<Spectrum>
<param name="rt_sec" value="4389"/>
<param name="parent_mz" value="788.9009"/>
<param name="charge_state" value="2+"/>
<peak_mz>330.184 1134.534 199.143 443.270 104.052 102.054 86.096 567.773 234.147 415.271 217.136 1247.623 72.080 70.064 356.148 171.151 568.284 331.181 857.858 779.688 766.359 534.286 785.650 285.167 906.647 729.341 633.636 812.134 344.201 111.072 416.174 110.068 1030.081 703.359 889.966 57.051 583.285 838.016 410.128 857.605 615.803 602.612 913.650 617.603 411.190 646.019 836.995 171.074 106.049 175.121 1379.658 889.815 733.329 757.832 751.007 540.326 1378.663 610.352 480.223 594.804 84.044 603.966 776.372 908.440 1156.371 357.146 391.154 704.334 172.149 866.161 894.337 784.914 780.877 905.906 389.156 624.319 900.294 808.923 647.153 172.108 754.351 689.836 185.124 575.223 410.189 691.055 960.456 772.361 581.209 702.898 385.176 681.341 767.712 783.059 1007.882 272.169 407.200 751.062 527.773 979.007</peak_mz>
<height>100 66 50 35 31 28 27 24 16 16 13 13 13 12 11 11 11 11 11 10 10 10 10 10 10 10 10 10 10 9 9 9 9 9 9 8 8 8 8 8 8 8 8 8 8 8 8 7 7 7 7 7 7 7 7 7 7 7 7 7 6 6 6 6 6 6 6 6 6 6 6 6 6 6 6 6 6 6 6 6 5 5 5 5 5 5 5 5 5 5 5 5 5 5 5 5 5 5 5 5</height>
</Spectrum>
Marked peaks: 234.147 y2 +SK, 908.440 y8, 1134.534 y10 +PE, 567.773 y10^2, 1247.623 y11 +I, 624.319 y11^2, 1378.663 y12 +M, 689.836 y12^2, 199.143 b2 +VV, 330.184 b3 +M, 443.270 b4 +I, 540.326 b5 +P, 615.803 y11-NH3^2, 171.151 a2, 344.201 int. VMI, 356.148 int. PEE, 70.064 P immonium, 72.080 V immonium, 84.044 E-H2O immonium, 86.096 L/I immonium, 104.052 M immonium, 1379.658 y12 iso1
Call: VVMIPEEMSVVESK
Certainty: 90%
PTMs: none
Share of listed intensity explained: 44%
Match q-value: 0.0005
Protein match: Arsenic ABC transporter ATPase (arsA, I3R2E6)
Location: 297-310
Taxon: Haloferax mediterranei
Order not fixed by the main ion series: E7-E12, S13-K14

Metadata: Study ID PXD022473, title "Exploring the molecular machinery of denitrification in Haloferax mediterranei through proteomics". Organism of origin: Haloferax mediterranei ATCC 33500. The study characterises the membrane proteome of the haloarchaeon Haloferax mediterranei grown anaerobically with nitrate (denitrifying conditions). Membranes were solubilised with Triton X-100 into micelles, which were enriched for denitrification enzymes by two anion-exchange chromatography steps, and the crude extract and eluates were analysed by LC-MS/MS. The sample: strain: R-4 (ATCC 33500); material: membrane fraction (detergent micelles); genotype: wild type; treatment: anaerobic with 50 mM nitrate (denitrifying); time: 6 days anaerobic incubation; medium: 20% salt water with 0.5% yeast extract; extract: Triton X-100 solubilised membrane proteins; method: reversed-phase peptide LC, positive ESI QTOF, Auto MS/MS. Protein cleavage by trypsin. These are CID spectra.